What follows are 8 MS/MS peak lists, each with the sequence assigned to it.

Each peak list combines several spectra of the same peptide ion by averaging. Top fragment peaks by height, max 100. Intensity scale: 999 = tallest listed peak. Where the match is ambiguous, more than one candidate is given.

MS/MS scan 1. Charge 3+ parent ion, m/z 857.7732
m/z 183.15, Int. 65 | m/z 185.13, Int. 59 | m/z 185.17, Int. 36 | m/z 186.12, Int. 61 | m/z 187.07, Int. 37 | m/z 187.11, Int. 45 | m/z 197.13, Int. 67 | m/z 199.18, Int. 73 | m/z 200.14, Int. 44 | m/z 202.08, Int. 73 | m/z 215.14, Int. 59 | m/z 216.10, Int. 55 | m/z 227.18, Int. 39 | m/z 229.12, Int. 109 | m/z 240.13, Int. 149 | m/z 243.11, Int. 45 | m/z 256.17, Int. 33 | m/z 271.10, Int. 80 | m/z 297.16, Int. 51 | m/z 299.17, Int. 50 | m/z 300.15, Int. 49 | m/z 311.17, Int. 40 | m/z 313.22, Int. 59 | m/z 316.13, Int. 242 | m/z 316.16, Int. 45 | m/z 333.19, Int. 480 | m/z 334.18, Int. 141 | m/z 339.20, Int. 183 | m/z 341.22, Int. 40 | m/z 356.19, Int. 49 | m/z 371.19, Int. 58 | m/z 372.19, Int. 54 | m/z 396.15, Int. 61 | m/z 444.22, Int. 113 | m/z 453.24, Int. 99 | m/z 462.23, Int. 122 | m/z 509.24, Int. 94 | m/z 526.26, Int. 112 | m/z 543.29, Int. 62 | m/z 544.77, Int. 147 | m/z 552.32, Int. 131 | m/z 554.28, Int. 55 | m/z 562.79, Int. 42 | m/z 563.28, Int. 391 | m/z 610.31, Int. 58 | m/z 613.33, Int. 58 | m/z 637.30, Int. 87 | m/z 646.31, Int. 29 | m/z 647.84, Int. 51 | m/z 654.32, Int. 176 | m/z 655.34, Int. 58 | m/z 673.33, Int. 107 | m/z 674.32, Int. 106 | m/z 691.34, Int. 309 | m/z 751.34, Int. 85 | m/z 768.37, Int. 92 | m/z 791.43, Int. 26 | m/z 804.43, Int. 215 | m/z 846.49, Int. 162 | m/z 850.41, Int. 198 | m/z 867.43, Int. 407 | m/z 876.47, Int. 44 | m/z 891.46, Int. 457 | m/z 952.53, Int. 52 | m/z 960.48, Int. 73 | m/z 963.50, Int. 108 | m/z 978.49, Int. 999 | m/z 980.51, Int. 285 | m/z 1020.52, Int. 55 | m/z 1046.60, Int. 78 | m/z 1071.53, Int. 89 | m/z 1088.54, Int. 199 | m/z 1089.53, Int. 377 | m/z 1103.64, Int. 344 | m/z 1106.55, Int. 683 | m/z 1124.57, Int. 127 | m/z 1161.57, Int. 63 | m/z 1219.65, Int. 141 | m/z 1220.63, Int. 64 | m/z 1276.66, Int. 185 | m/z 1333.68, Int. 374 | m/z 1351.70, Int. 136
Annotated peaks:
202.08 b3
216.10 int QS
299.17 int GLQ
316.13 b4
316.16 y2-NH3
333.19 y2
339.20 int PLQ
341.22 int LGGL
356.19 int GGLQ
396.15 b5-NH3
444.22 y3-H2O
453.24 int NPLQ
462.23 y3
509.24 b6-NH3
526.26 b6
544.77 y9-H2O^2
563.28 y4
610.31 y10^2
637.30 b7-NH3
654.32 b7
673.33 y5-H2O
674.32 y5-NH3
691.34 y5
751.34 b8-H2O
804.43 y6
850.41 b9-H2O
891.46 y7
960.48 y8-H2O
963.50 b10-H2O
978.49 y8
1020.52 b11-H2O
1088.54 y9-H2O
1089.53 y9-NH3
1106.55 y9
1220.63 b13-H2O
1276.66 y11
1333.68 y12
Best hit: SGGNPLQN(deam)VLGSLGGLQSSIQTEWK, 99%
Residues whose order the peaks leave open: S1-G3, P5-L6, N8-L13, W24-K25

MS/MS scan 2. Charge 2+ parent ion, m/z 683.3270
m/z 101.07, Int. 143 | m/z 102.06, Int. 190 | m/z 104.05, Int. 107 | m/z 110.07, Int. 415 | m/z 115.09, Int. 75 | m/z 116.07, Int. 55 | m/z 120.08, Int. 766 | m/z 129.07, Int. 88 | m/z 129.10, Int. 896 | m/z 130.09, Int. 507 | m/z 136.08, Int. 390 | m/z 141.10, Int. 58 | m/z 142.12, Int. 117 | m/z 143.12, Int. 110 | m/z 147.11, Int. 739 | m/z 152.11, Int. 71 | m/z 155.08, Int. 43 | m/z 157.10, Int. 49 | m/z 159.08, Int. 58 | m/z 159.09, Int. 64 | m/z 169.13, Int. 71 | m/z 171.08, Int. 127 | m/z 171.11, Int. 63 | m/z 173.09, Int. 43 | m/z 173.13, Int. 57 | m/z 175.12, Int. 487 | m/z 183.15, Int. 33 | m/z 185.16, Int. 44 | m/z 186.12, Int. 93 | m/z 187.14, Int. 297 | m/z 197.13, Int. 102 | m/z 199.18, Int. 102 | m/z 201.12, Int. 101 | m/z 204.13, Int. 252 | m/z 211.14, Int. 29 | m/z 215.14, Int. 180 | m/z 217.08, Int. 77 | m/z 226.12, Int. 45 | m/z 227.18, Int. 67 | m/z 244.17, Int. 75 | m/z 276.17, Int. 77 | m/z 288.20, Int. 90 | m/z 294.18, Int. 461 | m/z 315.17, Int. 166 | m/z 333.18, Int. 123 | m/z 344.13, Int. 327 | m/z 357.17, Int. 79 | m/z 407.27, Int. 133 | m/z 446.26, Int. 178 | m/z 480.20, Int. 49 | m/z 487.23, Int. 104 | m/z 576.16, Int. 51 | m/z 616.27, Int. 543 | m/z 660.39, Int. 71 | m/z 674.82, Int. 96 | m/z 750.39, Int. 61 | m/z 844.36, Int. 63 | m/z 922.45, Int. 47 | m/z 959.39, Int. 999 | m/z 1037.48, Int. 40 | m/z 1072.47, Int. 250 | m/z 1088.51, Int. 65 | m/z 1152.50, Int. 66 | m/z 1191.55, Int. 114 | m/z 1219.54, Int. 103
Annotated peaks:
102.06 imm. E
104.05 imm. M
120.08 imm. F
129.10 y1-H2O
130.09 y1-NH3
147.11 y1
217.08 int SE
276.17 y2-H2O
294.18 y2
344.13 int PMD
357.17 b7^2
407.27 y3
480.20 b9^2
487.23 b5
616.27 b6
674.82 precursor-NH3^2
750.39 y6
844.36 b8
959.39 b9
1072.47 b10
1191.55 a11
1219.54 b11
Best hit: RGGSEEPMDLFK, 99%
Residues whose order the peaks leave open: R1-E5

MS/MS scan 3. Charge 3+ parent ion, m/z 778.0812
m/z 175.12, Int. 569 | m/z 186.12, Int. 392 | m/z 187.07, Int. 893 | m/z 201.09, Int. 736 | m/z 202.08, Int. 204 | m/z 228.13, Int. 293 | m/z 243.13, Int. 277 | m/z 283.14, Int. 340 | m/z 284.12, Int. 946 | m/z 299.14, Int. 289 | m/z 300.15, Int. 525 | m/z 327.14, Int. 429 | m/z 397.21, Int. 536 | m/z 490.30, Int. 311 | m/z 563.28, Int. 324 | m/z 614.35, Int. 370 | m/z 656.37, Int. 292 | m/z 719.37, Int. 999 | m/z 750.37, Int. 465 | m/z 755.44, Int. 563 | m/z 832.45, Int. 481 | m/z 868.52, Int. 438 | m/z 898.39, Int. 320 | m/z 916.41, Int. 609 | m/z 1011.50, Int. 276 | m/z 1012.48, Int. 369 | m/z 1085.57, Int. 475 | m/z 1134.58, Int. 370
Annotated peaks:
175.12 y1
563.28 y5
656.37 b6
719.37 y7
755.44 b7
832.45 y8
868.52 b8
1085.57 b10
1134.58 y11
Best hit: RGIDTIVLC(cam)GISTNIGVESTAR, 90%
Residues whose order the peaks leave open: R1-I6, C9-G10, S12-N14, G16-V17, E18-A21

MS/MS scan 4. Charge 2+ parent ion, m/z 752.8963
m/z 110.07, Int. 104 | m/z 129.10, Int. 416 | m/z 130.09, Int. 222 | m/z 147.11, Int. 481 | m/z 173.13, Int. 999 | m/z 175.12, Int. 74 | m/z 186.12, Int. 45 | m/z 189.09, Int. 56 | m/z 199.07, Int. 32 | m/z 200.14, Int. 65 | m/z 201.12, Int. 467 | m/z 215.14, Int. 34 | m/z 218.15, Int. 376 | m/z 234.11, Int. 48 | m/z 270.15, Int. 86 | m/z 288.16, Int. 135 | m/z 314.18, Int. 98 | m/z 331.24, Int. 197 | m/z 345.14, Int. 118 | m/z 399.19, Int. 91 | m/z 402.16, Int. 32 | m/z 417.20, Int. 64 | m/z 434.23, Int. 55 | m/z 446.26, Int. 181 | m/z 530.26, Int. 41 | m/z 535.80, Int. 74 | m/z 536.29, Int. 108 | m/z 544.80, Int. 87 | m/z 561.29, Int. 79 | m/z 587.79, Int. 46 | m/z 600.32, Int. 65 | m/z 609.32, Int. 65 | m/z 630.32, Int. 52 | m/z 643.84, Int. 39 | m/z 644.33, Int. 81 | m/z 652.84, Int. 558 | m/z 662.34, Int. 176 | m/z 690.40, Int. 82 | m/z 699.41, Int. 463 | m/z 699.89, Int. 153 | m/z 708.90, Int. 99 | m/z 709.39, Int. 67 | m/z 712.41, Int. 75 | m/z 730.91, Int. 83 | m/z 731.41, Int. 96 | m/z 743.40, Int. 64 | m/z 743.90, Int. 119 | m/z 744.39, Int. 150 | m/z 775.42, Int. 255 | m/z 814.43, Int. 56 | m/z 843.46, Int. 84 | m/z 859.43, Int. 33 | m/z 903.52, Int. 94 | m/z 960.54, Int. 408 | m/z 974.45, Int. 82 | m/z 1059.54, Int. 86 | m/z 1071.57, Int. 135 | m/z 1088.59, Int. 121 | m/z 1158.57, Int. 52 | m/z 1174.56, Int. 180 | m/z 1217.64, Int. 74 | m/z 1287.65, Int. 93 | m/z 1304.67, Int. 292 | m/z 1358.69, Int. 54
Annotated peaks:
129.10 y1-H2O
130.09 y1-NH3
147.11 y1
173.13 a2
186.12 int GK
200.14 y2-H2O
201.12 b2
215.14 int LT
218.15 y2
270.15 b3-H2O
288.16 b3
331.24 y3
345.14 int SEQ
399.19 b4-H2O
402.16 int SEQG
417.20 b4
446.26 y4
535.80 y10-H2O^2
536.29 y10-NH3^2
544.80 y10^2
561.29 y5
587.79 b11^2
600.32 y11-H2O^2
609.32 y11^2
643.84 y12-H2O^2
644.33 b12^2
652.84 y12^2
662.34 y6
709.39 y13^2
743.90 precursor-H2O^2
744.39 precursor-H2O^2+i
775.42 y7
843.46 b8
903.52 y8
960.54 y9
1059.54 b10
1071.57 y10-NH3
1088.59 y10
1174.56 b11
1217.64 y11
1287.65 b12
1304.67 y12
1358.69 b13
Best hit: SISEQGKLTDDLAK, 99%
Residues whose order the peaks leave open: none

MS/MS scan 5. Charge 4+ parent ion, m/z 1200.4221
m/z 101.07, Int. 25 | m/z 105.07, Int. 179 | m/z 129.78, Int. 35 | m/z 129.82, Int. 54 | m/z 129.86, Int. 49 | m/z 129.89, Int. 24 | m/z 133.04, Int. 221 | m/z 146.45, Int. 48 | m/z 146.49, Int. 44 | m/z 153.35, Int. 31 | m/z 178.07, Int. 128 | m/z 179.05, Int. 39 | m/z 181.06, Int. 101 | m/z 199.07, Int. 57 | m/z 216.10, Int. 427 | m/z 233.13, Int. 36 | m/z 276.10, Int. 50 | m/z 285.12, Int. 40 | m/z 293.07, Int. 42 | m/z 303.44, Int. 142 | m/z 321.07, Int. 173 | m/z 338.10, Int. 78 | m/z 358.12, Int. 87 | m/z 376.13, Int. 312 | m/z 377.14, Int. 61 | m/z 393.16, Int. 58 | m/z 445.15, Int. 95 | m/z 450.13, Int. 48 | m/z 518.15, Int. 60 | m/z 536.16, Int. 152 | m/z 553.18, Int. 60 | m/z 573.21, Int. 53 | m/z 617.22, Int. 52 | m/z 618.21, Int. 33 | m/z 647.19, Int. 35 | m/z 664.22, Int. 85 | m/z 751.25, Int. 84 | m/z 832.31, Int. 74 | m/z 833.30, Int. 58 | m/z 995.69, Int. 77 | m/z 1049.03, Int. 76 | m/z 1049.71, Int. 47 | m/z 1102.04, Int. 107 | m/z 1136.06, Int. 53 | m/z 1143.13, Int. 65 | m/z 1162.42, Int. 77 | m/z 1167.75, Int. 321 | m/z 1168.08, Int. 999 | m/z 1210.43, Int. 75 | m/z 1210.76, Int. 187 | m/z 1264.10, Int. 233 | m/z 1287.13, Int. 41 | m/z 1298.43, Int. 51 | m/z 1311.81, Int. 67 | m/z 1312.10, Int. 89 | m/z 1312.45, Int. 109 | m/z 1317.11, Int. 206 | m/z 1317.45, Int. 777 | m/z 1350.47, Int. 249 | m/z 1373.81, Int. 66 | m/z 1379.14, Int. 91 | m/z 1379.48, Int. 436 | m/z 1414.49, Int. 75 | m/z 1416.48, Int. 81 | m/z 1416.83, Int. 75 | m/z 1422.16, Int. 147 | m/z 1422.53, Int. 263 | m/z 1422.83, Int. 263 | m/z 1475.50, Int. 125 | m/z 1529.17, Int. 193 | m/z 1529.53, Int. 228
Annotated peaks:
101.07 imm. Q
133.04 imm. C(cam)
179.05 y1
199.07 b2-NH3
216.10 b2
276.10 y2
358.12 b3-H2O
376.13 b3
377.14 b3+i
518.15 b4-H2O
536.16 b4
647.19 b5-NH3
664.22 b5
751.25 b6
832.31 b7-H2O
833.30 b7-H2O+i
1167.75 y27^3
1168.08 y27^3+i
1210.43 y28^3
1210.76 y28^3+i
1298.43 b10
1317.11 y30^3
1317.45 y30^3+i
1379.14 y32^3
Best hit: SQC(cam)C(cam)QSVC(cam)C(cam)QPTC(cam)C(cam)RPSC(cam)C(cam)ISSC(cam)C(cam)RPSC(cam)C(cam)ESSC(cam)C(cam)RPC(cam), 90%
Residues whose order the peaks leave open: S1-Q2, P11-R35

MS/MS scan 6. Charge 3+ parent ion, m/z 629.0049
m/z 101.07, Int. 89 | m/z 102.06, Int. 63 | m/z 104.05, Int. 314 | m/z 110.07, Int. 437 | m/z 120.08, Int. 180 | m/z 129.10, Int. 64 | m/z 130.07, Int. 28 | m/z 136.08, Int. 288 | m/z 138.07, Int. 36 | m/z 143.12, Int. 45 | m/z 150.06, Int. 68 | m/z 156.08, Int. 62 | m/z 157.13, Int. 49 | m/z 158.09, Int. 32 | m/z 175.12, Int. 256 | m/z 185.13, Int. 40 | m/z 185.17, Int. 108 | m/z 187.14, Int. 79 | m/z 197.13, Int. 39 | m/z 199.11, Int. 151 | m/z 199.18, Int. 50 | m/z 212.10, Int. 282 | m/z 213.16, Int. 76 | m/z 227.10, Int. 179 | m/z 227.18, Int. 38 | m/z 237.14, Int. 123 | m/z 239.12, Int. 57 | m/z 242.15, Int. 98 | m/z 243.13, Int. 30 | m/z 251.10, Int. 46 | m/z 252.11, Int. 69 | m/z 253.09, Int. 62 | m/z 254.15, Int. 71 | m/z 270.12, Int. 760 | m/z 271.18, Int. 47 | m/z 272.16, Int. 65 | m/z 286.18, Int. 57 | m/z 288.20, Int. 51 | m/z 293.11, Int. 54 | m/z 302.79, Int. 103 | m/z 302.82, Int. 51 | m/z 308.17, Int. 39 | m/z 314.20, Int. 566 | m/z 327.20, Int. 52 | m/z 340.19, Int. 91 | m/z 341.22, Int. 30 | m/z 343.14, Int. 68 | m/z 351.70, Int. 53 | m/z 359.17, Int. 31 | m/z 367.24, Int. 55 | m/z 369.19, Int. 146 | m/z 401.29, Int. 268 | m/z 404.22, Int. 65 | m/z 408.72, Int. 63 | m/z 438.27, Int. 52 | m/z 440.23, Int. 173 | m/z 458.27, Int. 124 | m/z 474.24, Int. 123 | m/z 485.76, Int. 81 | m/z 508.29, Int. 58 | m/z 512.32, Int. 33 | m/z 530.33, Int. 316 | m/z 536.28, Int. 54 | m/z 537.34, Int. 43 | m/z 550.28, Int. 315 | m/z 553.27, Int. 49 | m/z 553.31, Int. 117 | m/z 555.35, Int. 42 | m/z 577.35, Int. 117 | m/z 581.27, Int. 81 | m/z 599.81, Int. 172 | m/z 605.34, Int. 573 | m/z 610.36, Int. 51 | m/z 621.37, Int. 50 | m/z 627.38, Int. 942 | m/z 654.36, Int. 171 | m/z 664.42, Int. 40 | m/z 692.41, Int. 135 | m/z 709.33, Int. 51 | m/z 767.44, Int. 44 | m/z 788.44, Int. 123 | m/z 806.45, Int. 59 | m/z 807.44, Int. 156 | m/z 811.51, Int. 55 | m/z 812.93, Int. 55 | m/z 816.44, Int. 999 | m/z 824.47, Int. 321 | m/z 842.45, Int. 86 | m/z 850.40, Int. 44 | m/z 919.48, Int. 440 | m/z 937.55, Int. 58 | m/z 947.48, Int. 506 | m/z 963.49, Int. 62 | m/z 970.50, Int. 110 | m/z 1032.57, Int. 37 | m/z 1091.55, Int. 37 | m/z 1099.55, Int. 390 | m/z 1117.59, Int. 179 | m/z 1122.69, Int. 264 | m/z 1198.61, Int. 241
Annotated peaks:
104.05 imm. M
110.07 imm. H
120.08 imm. F
212.10 y4-NH3^2
252.11 y2-H2O
253.09 y2-NH3
254.15 int GLT-H2O
270.12 y2
272.16 int GLT
286.18 int TIA
308.17 int AVH
351.70 b6^2
369.19 y3
404.22 y8-NH3^2
440.23 y4
458.27 b4
536.28 y5-NH3
553.31 y5
577.35 a5
605.34 b5
654.36 y6
767.44 y7
806.45 y8-H2O
807.44 y8-NH3
812.93 y15-NH3^2
824.47 y8
937.55 y9
Best hit: RSTIFPN(deam)MIGLTIAVHN, 99%
Residues whose order the peaks leave open: R1-I4, N7-M8, H16-N17

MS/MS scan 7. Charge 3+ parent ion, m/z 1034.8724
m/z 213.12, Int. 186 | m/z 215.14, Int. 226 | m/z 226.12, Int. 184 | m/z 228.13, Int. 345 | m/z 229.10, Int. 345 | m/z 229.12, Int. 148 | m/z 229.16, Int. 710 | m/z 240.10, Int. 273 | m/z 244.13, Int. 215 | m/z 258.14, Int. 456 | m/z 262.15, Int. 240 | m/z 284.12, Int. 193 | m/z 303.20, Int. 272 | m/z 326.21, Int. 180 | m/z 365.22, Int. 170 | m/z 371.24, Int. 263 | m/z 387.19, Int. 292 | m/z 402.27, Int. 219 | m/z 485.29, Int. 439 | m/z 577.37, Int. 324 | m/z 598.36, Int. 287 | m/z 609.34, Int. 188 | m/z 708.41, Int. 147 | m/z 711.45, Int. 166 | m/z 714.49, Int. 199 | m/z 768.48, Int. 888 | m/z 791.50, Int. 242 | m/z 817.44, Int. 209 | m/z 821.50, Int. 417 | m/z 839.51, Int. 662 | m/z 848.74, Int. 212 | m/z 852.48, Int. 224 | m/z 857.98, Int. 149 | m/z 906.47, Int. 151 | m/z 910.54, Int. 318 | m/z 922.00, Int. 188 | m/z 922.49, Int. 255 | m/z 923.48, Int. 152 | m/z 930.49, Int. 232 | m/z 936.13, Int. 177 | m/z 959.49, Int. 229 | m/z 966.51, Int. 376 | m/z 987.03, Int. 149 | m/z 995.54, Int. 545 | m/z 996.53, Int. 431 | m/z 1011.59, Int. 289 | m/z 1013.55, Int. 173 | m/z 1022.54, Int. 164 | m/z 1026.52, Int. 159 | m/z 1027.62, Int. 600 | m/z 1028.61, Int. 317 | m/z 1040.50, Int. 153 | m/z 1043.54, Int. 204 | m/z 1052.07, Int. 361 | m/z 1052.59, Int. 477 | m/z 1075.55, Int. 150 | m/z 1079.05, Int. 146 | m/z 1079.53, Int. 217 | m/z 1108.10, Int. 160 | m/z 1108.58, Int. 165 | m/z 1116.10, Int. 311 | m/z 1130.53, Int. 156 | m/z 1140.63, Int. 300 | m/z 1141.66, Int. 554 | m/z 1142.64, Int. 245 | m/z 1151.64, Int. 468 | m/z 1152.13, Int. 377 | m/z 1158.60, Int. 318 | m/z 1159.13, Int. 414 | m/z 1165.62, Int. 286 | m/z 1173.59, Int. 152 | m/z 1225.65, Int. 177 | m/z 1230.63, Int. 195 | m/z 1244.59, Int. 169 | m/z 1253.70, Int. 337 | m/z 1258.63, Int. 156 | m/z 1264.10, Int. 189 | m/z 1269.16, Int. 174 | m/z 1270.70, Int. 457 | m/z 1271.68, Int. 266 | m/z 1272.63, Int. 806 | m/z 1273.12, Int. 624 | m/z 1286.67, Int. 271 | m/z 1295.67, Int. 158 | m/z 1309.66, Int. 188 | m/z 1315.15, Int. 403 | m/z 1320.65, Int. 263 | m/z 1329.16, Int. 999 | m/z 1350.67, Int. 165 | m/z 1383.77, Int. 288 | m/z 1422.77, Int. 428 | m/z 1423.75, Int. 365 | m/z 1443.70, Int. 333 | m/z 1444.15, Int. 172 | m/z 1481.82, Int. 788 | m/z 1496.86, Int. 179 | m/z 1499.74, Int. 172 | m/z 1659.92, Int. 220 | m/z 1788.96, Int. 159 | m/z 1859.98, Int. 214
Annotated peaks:
258.14 b3
303.20 y3
387.19 b4
402.27 y4
714.49 y7
922.00 y17-NH3^2
922.49 y17-NH3^2+i
930.49 y17^2
987.03 y18^2
1027.62 y10
1028.61 y10+i
1108.10 y20^2
1108.58 y20^2+i
1130.53 b10
1141.66 y11
1230.63 y22^2
1253.70 y12-NH3
1270.70 y12
1271.68 y12+i
1383.77 y13
1443.70 b13
1496.86 y14
1499.74 y27-NH3^2
1659.92 y15
1788.96 y16
1859.98 y17
Best hit: SAVEQQMNELLAEYLLENPTDAKIVVGK, 99%
Residues whose order the peaks leave open: S1-V3, M7-N8, E9-L10, P19-D21, A22-I24, V26-K28

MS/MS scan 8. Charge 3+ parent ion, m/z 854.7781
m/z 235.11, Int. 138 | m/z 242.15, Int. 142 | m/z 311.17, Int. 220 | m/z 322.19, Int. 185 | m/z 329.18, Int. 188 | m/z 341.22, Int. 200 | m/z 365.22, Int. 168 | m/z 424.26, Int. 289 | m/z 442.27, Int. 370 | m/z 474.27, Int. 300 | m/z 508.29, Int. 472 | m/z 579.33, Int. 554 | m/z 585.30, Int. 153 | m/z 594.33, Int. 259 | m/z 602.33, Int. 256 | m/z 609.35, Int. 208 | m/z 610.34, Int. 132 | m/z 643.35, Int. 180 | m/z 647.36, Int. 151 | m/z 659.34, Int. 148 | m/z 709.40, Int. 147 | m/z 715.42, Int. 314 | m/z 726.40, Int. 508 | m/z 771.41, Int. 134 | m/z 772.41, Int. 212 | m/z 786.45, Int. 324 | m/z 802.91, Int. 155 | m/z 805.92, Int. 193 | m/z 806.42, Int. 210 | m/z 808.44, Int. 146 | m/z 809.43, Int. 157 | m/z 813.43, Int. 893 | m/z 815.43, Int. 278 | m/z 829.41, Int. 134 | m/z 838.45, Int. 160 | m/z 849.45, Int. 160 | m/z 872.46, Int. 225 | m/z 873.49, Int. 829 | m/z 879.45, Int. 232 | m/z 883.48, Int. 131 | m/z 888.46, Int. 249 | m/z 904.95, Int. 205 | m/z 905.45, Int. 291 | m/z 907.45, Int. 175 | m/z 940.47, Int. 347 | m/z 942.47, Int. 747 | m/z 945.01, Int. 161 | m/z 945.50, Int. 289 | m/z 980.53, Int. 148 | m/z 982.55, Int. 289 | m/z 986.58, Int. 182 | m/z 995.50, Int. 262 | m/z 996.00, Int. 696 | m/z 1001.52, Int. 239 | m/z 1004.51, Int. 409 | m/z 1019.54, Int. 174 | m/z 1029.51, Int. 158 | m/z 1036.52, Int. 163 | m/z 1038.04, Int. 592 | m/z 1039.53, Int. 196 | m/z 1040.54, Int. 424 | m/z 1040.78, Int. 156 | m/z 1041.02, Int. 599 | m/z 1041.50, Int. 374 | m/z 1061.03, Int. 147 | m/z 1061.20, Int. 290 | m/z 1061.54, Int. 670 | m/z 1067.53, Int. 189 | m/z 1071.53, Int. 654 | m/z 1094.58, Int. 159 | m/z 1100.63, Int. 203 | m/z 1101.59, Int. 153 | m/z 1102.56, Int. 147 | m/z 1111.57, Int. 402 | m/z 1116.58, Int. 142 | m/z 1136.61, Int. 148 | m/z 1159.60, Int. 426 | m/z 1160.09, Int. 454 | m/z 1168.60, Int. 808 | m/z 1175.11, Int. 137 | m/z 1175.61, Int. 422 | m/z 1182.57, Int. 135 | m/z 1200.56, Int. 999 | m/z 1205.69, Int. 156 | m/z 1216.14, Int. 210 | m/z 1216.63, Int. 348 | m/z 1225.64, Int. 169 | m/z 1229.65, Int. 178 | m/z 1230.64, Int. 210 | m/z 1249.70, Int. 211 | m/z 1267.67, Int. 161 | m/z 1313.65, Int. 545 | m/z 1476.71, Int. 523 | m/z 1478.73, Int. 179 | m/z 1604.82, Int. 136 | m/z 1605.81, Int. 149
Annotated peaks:
585.30 y5-H2O
647.36 b11^2
771.41 b13^2
805.92 b14-H2O^2
806.42 b14-NH3^2
879.45 b15-H2O^2
888.46 b15^2
945.01 b16^2
945.50 b16^2+i
980.53 b17^2
982.55 b8
1004.51 y9-NH3
1029.51 b18-NH3^2
1038.04 b18^2
1094.58 b19^2
1216.14 b21^2
1216.63 b21^2+i
Best hit: RKVQLDNQPVDFTSFLADLENL, 90%
Residues whose order the peaks leave open: R1-Q8, P9-D11, F12-T13, S14-F15, E20-N21

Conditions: Organism of origin: Escherichia coli. For these spectra the fragmentation method was HCD.